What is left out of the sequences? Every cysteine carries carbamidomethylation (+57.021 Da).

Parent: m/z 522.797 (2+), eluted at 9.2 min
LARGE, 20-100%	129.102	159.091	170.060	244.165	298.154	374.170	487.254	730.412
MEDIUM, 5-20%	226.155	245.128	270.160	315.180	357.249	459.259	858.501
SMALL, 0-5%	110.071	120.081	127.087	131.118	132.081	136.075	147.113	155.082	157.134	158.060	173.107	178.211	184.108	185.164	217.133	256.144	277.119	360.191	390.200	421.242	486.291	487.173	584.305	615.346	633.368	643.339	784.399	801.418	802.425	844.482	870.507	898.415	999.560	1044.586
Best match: WKPFEIPK - 99%
Modified residues: none
Chemical formula: C53H77N11O11
Order not fixed by the main ion series: P3-F4
Peak labels: 120.081 is imm(F); 129.102 is y1-H2O; 147.113 is y1; 159.091 is imm(W); 217.133 is internal PF-CO; 226.155 is y2-H2O; 244.165 is y2; 245.128 is internal PF; 277.119 is internal FE; 298.154 is b2-NH3; 315.180 is b2; 357.249 is y3; 374.170 is internal PFE; 390.200 is internal FEI; 421.242 is y7-NH3++; 486.291 is y4; 487.254 is internal PFEI; 584.305 is internal PFEIP; 615.346 is y5-H2O; 730.412 is y6; 784.399 is b6-NH3; 858.501 is y7; 1044.586 is precursor

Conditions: Experimental condition: material: cells. Cleavage enzyme: trypsin. These spectra were measured on Orbitrap Fusion Lumos.